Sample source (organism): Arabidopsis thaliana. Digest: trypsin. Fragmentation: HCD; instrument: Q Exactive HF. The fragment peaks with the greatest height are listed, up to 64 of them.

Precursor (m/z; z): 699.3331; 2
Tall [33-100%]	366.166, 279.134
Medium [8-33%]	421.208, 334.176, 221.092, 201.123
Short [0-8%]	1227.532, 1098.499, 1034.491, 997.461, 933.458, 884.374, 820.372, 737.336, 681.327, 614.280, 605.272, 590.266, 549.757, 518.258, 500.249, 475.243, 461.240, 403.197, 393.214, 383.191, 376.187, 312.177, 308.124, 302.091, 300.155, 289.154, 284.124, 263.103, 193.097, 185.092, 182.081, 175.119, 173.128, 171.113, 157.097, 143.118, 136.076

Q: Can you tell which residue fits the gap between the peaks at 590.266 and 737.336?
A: The two peaks differ by 147.070; this matches phenylalanine (F), residue mass 147.068.

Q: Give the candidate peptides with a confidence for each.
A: VAETLM(ox)FDYHR (prob. 90%)

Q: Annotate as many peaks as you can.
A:
- y1, 175.119
- y2, 312.177
- y3, 475.243
- y4, 590.266
- y5, 737.336
- y6, 884.374
- y7, 997.461
- y8, 1098.499
- y8^2+, 549.757
- y9, 1227.532
- y9^2+, 614.280
- b2, 171.113
- b3, 300.155
- y6-64, 820.372
- y7-64, 933.458
- y9-18^2+, 605.272
- b4-18, 383.191
- a2, 143.118
- immonium Y, 136.076

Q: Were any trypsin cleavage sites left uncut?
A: No, none.

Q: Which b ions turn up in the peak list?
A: b2 and b3.

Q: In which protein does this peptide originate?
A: UDP-glucuronic acid decarboxylase 3 (UXS3, Q9FIE8), residues 179 to 189; the same sequence is also encoded elsewhere (other genes: 4).

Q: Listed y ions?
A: y1, y2, y3, y4, y5, y6, y7, y8 and y9.